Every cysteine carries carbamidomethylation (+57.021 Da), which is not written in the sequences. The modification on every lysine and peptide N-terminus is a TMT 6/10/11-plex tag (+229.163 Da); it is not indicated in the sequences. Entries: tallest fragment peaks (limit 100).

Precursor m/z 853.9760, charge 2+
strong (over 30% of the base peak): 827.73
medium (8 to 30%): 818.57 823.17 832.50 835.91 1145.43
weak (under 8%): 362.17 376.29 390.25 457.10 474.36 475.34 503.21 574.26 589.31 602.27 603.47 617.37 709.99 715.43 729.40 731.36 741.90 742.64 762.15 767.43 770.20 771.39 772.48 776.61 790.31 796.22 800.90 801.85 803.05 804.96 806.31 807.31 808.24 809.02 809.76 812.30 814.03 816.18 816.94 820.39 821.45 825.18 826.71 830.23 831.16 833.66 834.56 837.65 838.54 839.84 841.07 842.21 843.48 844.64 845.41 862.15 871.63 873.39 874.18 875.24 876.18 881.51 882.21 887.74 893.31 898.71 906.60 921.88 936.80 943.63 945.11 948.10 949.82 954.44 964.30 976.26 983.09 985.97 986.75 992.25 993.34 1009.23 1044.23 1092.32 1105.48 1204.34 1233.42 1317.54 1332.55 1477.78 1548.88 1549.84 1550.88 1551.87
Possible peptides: {"CLVIFNQEVISR": "99%"}
Chemical formula: C73[13C]4H128N19[15N]O21S; Intensity explained: 11%; Protein: Paired amphipathic helix protein Sin3a (SIN3A, Q96ST3); Position in protein: 486-497; Protein's organism: Homo sapiens
What each peak is: 390.25 [b1]; 503.21 [b2]; 602.27 [b3]; 715.43 [b4]; 992.25 [y8]; 993.34 [y8 M+1]; 1105.48 [y9]; 1233.42 [b8]; 1317.54 [y11]

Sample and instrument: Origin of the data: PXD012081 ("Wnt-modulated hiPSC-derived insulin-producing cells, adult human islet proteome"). Sampled organism(s): Homo sapiens. The sample: run type: fraction series; material: hiPSC-derived pancreatic endocrine cells and adult pancreatic islets (mixed in TMT pool); extract: basic pH reversed-phase peptide fraction. Digest: trypsin. Spectra from Orbitrap Fusion, fragmentation method CID. The fragment scans are low resolution (about ±0.5 m/z).